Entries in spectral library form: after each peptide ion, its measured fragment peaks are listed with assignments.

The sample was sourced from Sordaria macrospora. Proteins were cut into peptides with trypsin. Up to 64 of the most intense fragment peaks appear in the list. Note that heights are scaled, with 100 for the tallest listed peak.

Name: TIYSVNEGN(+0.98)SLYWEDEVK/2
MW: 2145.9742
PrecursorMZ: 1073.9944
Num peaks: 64
159.11 6
175.12 6
187.11 3 internal SV
187.14 100 a2
204.09 3
215.14 90 b2
223.11 6 internal YS-CO
233.09 10 internal YS-H2O
245.07 4 internal ED
246.18 14 y2
251.10 20 internal YS
301.79 3
332.16 18
333.18 3
344.15 4 internal DEV
357.21 4 y3-H2O
365.22 5
374.12 3 internal EDE
375.22 4 y3
378.20 20 b3
383.23 5
415.20 8
416.14 5 internal NEGN(+0.98)
416.21 4
433.21 6
447.22 47 b4-H2O
465.23 6 b4
489.26 39
490.25 17 y4
522.25 3
528.28 14
546.30 5 b5-H2O
560.20 4 internal WEDE
601.29 3 y5-H2O
604.28 24
619.30 30 y5
805.37 67 y6
833.37 3 y14-NH3^2+
837.36 3
842.38 3
968.43 58 y7
1056.44 4
1057.47 4
1065.48 5 prec-NH3^2+
1081.51 20 y8
1168.55 24 y9
1194.53 4
1283.60 13 y10
1339.60 26
1340.62 60 y11
1341.60 17
1451.64 4 y12-H2O
1452.63 5 y12-NH3
1468.63 5
1469.66 23 y12
1566.66 20 y13-NH3
1583.69 97 y13
1585.66 11
1682.75 10 y14
1683.76 16 y14 iso1
1769.78 5 y15
1770.77 33
1882.27 4
1932.83 13 y16
P(correct): 0.98

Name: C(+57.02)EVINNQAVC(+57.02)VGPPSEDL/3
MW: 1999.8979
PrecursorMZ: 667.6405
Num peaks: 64
155.08 10
187.11 3
187.14 11
201.12 14
212.09 5
215.14 6
224.10 13
229.09 4
229.12 4 y2-H2O
232.11 6
242.11 30
247.13 26 y2
252.13 4 internal GPP
254.15 9 internal VGP
264.13 5 internal PPS-H2O
272.16 4
275.17 11
282.14 8 internal PPS
290.08 17 b2
301.82 16
309.19 3
317.13 8 internal C(+57.02)VG
323.10 4
327.20 3 internal VIN
355.20 4
359.03 7
374.68 3
389.15 47 b3
393.17 6
394.21 3
411.19 10 internal PPSE
422.24 15
429.16 10 internal PSED
450.20 3
465.71 4
468.21 7
474.24 8 a4
502.23 30 b4
526.21 35 internal PPSED
535.32 7
560.25 10 y5
579.83 6
583.23 22
606.36 15
616.28 16 b5
657.31 52 y6
696.32 5 y7-H2O
713.28 21
714.33 24 y7
719.05 9
730.31 24 b6
735.39 8
747.35 26
792.42 74
841.34 16
858.37 34 b7
905.51 28
906.50 3
912.39 11 b8-NH3
929.41 24 b8
962.53 100
1011.46 11 b9-NH3
1029.48 3
1075.61 19
P(correct): 0.99